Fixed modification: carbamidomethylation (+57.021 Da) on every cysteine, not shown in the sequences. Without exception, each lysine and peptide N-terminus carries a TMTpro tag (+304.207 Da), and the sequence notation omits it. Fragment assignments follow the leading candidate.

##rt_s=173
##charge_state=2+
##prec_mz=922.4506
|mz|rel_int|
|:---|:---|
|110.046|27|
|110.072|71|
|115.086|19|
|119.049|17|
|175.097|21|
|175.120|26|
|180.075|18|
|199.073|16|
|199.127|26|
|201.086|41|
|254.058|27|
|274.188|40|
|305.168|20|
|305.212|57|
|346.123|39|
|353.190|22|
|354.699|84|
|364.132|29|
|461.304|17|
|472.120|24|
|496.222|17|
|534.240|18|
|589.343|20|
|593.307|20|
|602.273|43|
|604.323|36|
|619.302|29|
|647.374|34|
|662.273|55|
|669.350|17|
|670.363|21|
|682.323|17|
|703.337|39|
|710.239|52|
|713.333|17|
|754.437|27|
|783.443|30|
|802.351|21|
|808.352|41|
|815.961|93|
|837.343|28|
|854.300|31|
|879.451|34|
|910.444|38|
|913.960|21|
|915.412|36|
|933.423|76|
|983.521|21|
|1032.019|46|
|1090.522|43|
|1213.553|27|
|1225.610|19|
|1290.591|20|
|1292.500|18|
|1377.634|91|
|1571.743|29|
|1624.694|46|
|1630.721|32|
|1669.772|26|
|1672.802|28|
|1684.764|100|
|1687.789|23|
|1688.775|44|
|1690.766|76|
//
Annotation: {"175.120": "y1", "274.188": "y2", "619.302": "y5", "933.423": "y8", "669.350": "b3", "1225.610": "b8", "1669.772": "b12", "602.273": "y5-17", "915.412": "y8-18", "305.212": "whole tag"}
Peptide: YSNIEANESEEVR (tentative)

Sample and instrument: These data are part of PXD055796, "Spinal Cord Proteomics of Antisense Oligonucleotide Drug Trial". The sample originates from Homo sapiens. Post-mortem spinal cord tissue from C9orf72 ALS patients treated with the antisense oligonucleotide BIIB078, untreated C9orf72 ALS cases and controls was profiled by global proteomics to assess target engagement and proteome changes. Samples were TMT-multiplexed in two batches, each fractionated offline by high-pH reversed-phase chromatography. Sample details: run type: fraction series; material: spinal cord tissue; extract: high-pH reversed-phase peptide fraction; fraction: 23. Peptides were generated by digestion with trypsin. Acquisition details: instrument Orbitrap Astral, fragmentation HCD.